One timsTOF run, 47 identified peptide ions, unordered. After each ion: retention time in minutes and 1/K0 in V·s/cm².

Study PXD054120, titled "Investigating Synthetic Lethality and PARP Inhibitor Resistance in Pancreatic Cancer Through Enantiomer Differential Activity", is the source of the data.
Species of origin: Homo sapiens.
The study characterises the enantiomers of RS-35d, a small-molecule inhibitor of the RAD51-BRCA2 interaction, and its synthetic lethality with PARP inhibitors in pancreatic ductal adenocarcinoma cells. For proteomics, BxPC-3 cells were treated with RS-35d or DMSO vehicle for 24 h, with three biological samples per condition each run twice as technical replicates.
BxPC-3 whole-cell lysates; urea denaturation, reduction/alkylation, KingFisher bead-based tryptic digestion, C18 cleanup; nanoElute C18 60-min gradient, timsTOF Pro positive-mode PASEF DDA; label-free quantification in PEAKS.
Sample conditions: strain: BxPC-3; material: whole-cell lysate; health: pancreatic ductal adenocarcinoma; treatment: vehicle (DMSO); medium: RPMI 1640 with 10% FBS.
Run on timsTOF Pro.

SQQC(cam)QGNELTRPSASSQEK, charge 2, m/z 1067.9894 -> 1/K0 1.122, RT 13.5 min
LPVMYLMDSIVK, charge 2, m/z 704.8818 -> 1/K0 0.983, RT 52.1 min
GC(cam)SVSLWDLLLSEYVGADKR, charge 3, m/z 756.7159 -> 1/K0 0.966, RT 56.6 min
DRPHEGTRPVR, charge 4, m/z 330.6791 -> 1/K0 0.680, RT 8.5 min
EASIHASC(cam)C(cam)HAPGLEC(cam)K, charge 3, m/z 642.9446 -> 1/K0 0.854, RT 16.4 min
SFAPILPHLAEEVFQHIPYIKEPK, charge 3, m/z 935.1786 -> 1/K0 1.095, RT 54.0 min
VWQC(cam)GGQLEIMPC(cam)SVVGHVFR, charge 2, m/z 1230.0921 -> 1/K0 1.261, RT 45.2 min
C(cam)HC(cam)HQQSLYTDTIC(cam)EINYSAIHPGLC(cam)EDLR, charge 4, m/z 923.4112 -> 1/K0 1.004, RT 38.0 min
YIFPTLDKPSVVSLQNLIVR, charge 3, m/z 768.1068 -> 1/K0 0.918, RT 50.8 min
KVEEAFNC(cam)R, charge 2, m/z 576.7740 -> 1/K0 0.850, RT 13.8 min
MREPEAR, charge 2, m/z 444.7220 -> 1/K0 0.764, RT 10.5 min
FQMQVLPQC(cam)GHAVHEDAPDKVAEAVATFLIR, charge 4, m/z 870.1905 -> 1/K0 1.051, RT 49.7 min
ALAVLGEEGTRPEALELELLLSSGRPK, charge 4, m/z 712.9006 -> 1/K0 0.966, RT 48.0 min
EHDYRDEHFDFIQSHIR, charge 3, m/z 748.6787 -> 1/K0 0.928, RT 26.8 min
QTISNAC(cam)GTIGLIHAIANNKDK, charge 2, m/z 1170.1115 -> 1/K0 1.224, RT 32.8 min
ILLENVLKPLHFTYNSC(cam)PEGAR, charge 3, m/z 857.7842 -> 1/K0 0.941, RT 42.9 min
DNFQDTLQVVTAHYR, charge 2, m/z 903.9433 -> 1/K0 1.133, RT 38.8 min
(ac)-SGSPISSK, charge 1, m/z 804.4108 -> 1/K0 1.179, RT 12.2 min
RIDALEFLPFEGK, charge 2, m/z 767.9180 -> 1/K0 1.009, RT 45.0 min
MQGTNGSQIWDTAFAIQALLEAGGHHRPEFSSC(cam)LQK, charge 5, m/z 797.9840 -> 1/K0 0.967, RT 51.2 min
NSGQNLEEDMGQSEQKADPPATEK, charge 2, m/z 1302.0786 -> 1/K0 1.213, RT 21.9 min
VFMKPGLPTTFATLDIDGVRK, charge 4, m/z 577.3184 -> 1/K0 0.896, RT 40.9 min
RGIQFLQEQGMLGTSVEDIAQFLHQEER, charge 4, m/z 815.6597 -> 1/K0 0.998, RT 54.1 min
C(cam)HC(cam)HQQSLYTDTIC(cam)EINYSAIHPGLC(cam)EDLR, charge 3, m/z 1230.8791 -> 1/K0 1.077, RT 38.0 min
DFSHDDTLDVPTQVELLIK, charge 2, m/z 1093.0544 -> 1/K0 1.213, RT 49.4 min
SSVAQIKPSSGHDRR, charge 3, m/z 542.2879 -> 1/K0 0.797, RT 8.9 min
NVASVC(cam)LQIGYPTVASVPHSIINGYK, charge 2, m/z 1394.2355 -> 1/K0 1.376, RT 44.2 min
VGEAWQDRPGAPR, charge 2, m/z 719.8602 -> 1/K0 0.962, RT 18.6 min
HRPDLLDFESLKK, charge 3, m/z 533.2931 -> 1/K0 0.780, RT 27.8 min
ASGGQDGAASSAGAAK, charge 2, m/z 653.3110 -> 1/K0 0.907, RT 8.8 min
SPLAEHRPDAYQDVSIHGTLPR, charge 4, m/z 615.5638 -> 1/K0 0.883, RT 25.4 min
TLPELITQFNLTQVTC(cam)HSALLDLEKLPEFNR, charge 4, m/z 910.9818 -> 1/K0 1.057, RT 56.9 min
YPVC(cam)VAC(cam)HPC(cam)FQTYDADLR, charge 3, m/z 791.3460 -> 1/K0 0.898, RT 33.6 min
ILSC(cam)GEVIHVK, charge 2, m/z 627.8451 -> 1/K0 0.955, RT 23.8 min
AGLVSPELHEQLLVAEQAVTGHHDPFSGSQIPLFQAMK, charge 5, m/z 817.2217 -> 1/K0 1.019, RT 51.8 min
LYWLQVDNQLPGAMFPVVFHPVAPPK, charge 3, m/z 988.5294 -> 1/K0 1.175, RT 57.1 min
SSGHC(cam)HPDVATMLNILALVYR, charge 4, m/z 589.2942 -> 1/K0 0.867, RT 53.1 min
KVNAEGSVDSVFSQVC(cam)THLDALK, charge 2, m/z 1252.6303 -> 1/K0 1.391, RT 42.0 min
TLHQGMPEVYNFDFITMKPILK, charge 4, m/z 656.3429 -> 1/K0 0.901, RT 46.3 min
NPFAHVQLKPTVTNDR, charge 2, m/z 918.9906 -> 1/K0 1.117, RT 24.6 min
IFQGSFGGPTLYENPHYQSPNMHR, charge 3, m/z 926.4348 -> 1/K0 0.999, RT 31.6 min
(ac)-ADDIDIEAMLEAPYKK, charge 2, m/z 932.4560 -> 1/K0 1.166, RT 50.0 min
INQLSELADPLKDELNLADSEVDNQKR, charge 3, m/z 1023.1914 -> 1/K0 1.060, RT 45.3 min
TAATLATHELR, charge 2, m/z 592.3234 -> 1/K0 0.923, RT 17.5 min
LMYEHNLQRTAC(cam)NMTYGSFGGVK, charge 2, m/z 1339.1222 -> 1/K0 1.248, RT 34.5 min
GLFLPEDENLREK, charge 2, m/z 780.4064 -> 1/K0 1.027, RT 31.0 min
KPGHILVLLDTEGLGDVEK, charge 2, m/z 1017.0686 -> 1/K0 1.177, RT 37.8 min